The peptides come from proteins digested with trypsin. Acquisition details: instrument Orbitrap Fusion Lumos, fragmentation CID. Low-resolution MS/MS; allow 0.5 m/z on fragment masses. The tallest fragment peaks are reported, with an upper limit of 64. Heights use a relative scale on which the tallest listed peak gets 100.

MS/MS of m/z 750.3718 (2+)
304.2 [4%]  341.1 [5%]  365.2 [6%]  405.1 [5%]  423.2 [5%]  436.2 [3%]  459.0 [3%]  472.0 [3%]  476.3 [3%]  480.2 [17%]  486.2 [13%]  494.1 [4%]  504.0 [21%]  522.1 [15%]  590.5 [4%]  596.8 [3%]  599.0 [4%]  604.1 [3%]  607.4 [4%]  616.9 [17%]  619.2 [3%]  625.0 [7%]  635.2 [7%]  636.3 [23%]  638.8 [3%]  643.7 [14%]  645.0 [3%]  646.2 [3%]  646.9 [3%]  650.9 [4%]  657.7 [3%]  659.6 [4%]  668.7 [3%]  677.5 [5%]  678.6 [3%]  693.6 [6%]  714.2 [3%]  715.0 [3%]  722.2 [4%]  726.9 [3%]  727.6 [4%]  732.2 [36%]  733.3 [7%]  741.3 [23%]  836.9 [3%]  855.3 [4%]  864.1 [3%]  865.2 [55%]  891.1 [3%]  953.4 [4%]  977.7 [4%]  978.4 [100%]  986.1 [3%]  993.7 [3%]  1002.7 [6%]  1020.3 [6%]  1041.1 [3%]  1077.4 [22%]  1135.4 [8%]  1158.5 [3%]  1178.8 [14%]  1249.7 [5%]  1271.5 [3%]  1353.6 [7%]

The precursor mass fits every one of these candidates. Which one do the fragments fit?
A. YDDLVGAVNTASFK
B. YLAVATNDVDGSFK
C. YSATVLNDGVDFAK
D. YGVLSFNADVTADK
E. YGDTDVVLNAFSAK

Choice C (YSATVLNDGVDFAK).

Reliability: 99%
Fragment ions:
| m/z | ion |
|---|---|
| 978.4 | y9 |
| 865.2 | y8 |
| 732.2 | b7-NH3 |
| 636.3 | y6 |
| 741.3 | parent-H2O^2+ |
| 1077.4 | y10 |
| 504.0 | b5-H2O |
| 480.2 | y4 |
| 522.1 | b5 |
| 1178.8 | y11 |
| 1135.4 | b11 |
| 635.2 | b6 |
| 1353.6 | b13 |
| 365.2 | y3 |
| 1020.3 | b10 |
| 423.2 | b4 |
| 1249.7 | y12 |
| 405.1 | b4-H2O |
| 494.1 | a5 |
| 304.2 | b3-H2O |
| 607.4 | a6 |
| 619.2 | y6-NH3 |